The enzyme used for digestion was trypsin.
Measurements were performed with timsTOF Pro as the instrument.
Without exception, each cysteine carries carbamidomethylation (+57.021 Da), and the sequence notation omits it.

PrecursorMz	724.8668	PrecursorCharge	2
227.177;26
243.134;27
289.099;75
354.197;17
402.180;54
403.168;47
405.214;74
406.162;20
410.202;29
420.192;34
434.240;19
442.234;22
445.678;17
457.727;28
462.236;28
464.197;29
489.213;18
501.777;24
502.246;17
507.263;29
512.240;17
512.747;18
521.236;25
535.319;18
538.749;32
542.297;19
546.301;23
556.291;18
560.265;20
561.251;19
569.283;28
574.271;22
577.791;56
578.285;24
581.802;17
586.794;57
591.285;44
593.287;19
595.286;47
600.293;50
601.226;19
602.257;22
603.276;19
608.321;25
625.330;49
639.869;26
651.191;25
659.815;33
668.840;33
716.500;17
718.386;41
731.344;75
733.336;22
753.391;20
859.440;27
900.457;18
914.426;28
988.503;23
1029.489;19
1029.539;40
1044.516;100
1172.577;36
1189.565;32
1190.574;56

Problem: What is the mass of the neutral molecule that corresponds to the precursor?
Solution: Mass (neutral) 1447.719 Da, computed as (m/z − 1.00728) × 2.

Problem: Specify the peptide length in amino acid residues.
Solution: 12 amino acid residues.

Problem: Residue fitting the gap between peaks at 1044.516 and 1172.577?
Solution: Spacing 128.061 -> glutamine (Q), residue mass 128.059.

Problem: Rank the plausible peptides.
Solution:
- LYQGQKPDVCQL	99%

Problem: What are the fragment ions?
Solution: 1044.516 y9; 731.344 y6; 405.214 b3; 586.794 y10++; 577.791 y10-H2O++; 402.180 y3-H2O; 403.168 y3-NH3; 595.286 b10++; 718.386 b6; 1029.539 b9; 1172.577 y10; 420.192 y3; 659.815 y11-NH3++; 1189.565 b10; 462.236 b4; 243.134 y2-NH3; 859.440 y7; 578.285 y10-NH3++; 434.240 a4

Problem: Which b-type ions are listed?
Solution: b3, b4, b6, b9 and b10.

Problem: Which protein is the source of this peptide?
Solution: Gamma-interferon-inducible lysosomal thiol reductase (JEQ12_016073, A0A836D2L9), residues 223 to 234; the same sequence is also encoded elsewhere (other genes: 1).